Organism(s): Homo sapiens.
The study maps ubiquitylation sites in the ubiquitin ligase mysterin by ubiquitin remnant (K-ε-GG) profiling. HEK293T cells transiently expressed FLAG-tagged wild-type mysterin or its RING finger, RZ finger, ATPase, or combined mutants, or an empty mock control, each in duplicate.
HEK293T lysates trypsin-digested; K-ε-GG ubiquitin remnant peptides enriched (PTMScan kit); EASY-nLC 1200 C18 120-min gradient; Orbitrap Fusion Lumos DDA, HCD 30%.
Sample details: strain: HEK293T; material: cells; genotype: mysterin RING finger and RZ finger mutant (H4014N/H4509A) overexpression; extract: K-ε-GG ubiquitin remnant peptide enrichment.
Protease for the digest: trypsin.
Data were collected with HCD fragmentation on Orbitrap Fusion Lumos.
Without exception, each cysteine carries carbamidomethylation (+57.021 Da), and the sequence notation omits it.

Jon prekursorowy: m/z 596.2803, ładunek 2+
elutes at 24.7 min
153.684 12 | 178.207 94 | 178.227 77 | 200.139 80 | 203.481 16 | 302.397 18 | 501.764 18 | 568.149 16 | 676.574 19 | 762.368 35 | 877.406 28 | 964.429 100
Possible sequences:
- NLSDGQK[+114.0429]CR	0.90
PTMs: a diglycine remnant of ubiquitin on K7; Molecular formula: C45H78N18O18S; Monoisotopic mass: 1190.5462 Da; Precursor mass error: -0.1 ppm; Cleavages seen: 3 of 8; Organism: Homo sapiens
Fragment annotation: 762.368 y5, 877.406 y6, 964.429 y7, 200.139 a2